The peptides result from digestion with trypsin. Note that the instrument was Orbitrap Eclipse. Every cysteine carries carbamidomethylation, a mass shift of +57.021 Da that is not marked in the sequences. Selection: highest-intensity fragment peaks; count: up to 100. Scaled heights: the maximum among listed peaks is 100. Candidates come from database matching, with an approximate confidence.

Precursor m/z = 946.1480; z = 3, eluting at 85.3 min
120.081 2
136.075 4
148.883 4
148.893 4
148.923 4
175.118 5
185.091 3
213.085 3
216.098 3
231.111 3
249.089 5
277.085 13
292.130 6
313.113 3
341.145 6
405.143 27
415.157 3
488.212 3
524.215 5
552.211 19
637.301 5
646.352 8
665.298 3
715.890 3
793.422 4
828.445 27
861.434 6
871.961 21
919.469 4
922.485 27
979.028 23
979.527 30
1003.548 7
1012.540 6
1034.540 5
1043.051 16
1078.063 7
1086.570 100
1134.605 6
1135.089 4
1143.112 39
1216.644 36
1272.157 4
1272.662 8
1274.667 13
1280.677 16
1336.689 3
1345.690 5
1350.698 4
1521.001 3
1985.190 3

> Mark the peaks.
175.12: y1, 646.35: y6, 793.42: y7, 1003.55: y9, 1274.67: y12, 715.89: y13^2, 828.45: y15^2, 871.96: y16^2, 922.49: y17^2, 979.03: y18^2, 1043.05: y19^2, 1086.57: y20^2, 1143.11: y21^2, 1216.64: y22^2, 1280.68: y23^2, 277.09: b2, 405.14: b3, 552.21: b4, 665.30: b5, 1034.54: y19-17^2, 1078.06: y20-17^2, 1134.61: y21-17^2, 1272.16: y23-17^2, 1336.69: y24-17^2, 213.09: b2-64, 341.15: b3-64, 488.21: b4-64, 249.09: a2, 524.22: a4, 637.30: a5, 185.09: internal-SP, 216.10: internal-SQ, 120.08: F immonium, 979.53: y18^2+i, 1272.66: y23-17^2+i

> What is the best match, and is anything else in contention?
M(+15.99)EQFISQLTSPQRPSSPLFPSSSLR - 99%

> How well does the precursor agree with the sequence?
-0.1 ppm, based on a calculated m/z of 946.1481.

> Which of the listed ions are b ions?
b2, b3, b4 and b5.